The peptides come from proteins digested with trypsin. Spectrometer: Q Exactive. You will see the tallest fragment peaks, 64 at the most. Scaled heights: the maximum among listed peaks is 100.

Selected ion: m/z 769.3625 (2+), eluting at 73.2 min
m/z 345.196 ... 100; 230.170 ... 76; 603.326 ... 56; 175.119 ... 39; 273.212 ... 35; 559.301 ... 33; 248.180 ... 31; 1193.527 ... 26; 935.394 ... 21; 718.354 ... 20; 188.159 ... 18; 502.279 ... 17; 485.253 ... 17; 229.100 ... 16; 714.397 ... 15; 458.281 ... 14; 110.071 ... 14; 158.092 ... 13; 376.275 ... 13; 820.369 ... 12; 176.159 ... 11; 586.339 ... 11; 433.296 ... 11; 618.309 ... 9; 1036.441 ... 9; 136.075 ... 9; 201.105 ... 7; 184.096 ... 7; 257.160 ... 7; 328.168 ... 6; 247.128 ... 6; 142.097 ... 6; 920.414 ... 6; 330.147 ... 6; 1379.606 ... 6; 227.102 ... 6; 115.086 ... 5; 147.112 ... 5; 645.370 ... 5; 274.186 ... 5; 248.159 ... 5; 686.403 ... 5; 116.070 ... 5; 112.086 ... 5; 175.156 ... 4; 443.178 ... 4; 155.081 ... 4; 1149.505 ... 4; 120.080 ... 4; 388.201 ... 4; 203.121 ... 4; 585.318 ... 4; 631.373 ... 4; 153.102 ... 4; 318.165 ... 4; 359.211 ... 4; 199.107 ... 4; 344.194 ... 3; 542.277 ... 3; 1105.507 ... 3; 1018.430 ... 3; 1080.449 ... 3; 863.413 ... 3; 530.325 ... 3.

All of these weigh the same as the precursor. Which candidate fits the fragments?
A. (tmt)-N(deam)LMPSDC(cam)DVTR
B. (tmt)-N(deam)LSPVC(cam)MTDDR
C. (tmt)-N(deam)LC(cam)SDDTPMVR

C - (tmt)-N(deam)LC(cam)SDDTPMVR. The matched b and y ions number 5 for A, 5 for B and 14 for C.

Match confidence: 99%
Peak labels:
- Imm-R-NH3, 112.09
- y1-NH3, 158.09
- y1, 175.12
- internal TP, 199.11
- internal PM-CO, 201.11
- internal PM, 229.10
- cleaved tag, 230.17
- y2-NH3, 257.16
- y2, 274.19
- internal PMV, 328.17
- internal TPM, 330.15
- b1, 345.20
- y3-NH3, 388.20
- b2, 458.28
- y4-NH3, 485.25
- y4, 502.28
- y5-H2O, 585.32
- y5, 603.33
- b3, 618.31
- y6, 718.35
- b5, 820.37
- y8, 920.41
- b6, 935.39
- b7-H2O, 1018.43
- b7, 1036.44
- y9, 1080.45
- y10, 1193.53